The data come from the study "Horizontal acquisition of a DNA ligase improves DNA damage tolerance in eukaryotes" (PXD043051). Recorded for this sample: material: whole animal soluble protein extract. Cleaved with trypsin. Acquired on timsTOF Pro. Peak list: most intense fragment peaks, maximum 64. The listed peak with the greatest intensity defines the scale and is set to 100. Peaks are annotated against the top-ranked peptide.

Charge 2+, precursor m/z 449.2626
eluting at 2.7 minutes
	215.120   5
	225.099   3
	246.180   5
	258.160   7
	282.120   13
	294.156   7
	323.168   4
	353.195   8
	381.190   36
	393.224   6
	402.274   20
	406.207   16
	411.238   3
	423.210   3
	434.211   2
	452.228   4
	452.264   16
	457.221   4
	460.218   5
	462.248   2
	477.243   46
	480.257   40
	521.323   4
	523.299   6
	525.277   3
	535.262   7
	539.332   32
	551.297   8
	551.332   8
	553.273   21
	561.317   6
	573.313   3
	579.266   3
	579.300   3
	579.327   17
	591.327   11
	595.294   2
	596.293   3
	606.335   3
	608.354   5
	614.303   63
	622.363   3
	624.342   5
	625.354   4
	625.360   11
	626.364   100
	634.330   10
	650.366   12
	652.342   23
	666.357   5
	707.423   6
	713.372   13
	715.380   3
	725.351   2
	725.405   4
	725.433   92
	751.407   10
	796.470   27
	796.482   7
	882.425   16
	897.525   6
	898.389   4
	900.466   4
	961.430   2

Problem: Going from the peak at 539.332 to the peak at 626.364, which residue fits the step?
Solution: Taking the difference yields 87.032, in agreement with serine (S), residue mass 87.032.

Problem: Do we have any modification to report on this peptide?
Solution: No, none to report.

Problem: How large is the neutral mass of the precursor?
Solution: It comes to 896.511 Da, via (m/z − 1.00728) × 2.

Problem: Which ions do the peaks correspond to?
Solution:
y2 246.180
y4 402.274
y5 539.332
y6 626.364
y7 725.433
y8 796.470
b6 553.273
b7 652.342
b8 751.407
y6-H2O 608.354
y7-H2O 707.423
b6-H2O 535.262
b7-H2O 634.330
a6 525.277
internal SH 225.099
internal SHG 282.120
internal HGV 294.156
internal VSHG 381.190
internal HGVV 393.224

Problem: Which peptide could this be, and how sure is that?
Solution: TAVSHGVVK (0.99)
Another precursor seems to contribute: WVHASSGR/2 at m/z 450.23, with y4 406.207, y5 477.243, y6 614.303, y7 713.372